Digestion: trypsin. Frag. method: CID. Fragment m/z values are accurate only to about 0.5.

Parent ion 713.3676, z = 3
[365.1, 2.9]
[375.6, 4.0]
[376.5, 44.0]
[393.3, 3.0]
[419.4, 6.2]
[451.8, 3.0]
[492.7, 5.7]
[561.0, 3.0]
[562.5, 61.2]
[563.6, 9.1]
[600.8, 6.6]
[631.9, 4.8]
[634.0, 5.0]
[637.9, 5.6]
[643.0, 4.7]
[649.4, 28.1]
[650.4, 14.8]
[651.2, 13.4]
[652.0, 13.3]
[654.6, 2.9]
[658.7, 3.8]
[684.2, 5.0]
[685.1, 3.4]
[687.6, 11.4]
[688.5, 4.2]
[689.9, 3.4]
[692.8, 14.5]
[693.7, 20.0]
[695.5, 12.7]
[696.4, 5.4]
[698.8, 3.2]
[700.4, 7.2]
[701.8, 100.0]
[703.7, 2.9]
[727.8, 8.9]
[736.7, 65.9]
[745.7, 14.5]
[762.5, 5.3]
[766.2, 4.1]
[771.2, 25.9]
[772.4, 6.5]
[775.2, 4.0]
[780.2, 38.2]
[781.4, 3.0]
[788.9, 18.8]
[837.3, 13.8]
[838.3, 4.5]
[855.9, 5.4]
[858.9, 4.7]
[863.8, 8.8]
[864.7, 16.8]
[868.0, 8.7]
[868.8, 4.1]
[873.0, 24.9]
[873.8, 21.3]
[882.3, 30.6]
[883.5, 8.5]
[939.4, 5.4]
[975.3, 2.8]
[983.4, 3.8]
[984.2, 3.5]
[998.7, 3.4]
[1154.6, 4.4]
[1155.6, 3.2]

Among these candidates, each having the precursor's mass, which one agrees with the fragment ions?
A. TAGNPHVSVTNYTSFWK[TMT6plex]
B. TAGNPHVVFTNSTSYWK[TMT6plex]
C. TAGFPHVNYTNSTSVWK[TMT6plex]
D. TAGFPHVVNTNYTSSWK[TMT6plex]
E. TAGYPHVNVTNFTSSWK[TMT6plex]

TAGYPHVNVTNFTSSWK[TMT6plex], labeled E. Number of matched b and y ions: 9 for A, 6 for B, 6 for C, 12 for D and 19 for E.

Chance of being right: 99%
Peaks accounted for: [(376.5, "y1"), (393.3, "b4"), (562.5, "y2"), (563.6, "y2 iso1"), (649.4, "y3"), (650.4, "y3 iso1"), (701.8, "b13(2+)"), (736.7, "y4 or b14-18(2+)"), (745.7, "b14(2+)"), (780.2, "b15-18(2+)"), (788.9, "b15(2+)"), (837.3, "y5"), (838.3, "y5 iso1"), (864.7, "y13-18(2+)"), (873.0, "b16-18(2+)"), (882.3, "b16(2+)"), (1154.6, "b11"), (1155.6, "b11 iso1")]